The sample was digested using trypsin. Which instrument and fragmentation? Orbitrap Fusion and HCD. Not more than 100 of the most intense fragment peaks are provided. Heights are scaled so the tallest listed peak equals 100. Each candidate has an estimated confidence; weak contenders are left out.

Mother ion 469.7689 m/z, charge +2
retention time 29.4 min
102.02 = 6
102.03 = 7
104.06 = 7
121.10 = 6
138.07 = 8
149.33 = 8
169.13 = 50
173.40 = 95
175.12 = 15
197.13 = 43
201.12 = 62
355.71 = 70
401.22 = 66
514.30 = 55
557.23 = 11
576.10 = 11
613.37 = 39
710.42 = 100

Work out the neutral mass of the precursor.
937.523 Da, the result of (m/z minus 1.00728) times 2.

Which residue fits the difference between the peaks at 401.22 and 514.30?
A difference of 113.08 is observed; it matches leucine or isoleucine (L/I), residue mass 113.08.

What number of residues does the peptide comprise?
8 residues.

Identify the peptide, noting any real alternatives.
DIPVIPQ(deam)R
Confidence: near certain

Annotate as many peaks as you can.
169.13 -> internal PV-CO; 175.12 -> y1; 197.13 -> internal PV; 201.12 -> a2; 355.71 -> y6^2+; 401.22 -> y3; 514.30 -> y4; 613.37 -> y5; 710.42 -> y6

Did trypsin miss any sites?
No missed sites.

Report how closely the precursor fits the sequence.
Calc. m/z 469.7689, error 0.0 ppm.

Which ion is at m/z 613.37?
m/z 613.37 is labelled y5, which refers to the last 5 residues (VIPQR), charge 1+.